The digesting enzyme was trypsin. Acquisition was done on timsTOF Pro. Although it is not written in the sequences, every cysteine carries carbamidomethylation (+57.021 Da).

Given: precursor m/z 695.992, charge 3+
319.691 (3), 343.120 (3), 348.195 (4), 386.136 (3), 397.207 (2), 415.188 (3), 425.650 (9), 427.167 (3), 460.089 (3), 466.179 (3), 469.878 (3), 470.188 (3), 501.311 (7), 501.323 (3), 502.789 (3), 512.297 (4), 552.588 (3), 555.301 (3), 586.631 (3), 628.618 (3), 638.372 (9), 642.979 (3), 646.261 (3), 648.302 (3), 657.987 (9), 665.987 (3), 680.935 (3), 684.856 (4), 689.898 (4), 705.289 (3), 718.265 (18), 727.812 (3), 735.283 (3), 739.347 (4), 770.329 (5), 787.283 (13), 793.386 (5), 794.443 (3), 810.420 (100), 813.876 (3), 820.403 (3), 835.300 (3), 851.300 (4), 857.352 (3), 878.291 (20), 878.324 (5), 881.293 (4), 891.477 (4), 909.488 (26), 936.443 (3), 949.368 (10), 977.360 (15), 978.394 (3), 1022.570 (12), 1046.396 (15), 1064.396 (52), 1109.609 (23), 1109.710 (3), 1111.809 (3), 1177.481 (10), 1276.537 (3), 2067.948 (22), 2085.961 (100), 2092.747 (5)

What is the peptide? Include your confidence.
DTDRDDCVSLVDGHNVLR (99%)

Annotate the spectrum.
parent 2085.961, y7 810.420, b9 1064.396, y8 909.488, y10 1109.609, b7 878.291, b6 718.265, b8 977.360, b9-H2O 1046.396, y9 1022.570, b10 1177.481, a8 949.368, y5 638.372, y4 501.311, y7-NH3 793.386, y12^2 684.856, y8-H2O 891.477, y6^2 348.195, y9-H2O^2 502.789, y5^2 319.691, b11 1276.537, y10^2 555.301, y7-NH3^2 397.207

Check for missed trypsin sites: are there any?
Total missed: 1 (after R4).

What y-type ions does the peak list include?
y4, y5, y6, y7, y8, y9, y10 and y12.